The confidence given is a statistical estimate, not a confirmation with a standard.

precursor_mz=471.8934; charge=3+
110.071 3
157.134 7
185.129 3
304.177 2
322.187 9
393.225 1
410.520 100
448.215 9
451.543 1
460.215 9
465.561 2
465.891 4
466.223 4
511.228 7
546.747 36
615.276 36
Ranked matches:
* ALHAC[Carbamidomethyl]C[Carbamidomethyl]PIC[Carbamidomethyl]RR, probability 0.90
Chemical formula: C56H96N22O15S3
Calculated mass: 1412.6588 Da
Mass error: -0.3 ppm
Bond coverage: 4 of 10
Neutral mass: 1412.658 Da
Order taken from the database: C5-R11
Assignments: 410.520 [y9³⁺] | 546.747 [y8²⁺] | 615.276 [y9²⁺] | 448.215 [y10³⁺] | 322.187 [b3] | 511.228 [y7²⁺] | 157.134 [a2] | 466.223 [precursor-NH3³⁺] | 465.891 [precursor-H2O³⁺] | 185.129 [b2] | 110.071 [imm(H)] | 304.177 [b3-H2O] | 393.225 [b4]

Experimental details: The sample: run type: standard. Method used for fragmentation: HCD. Origin: chemical peptide synthesis.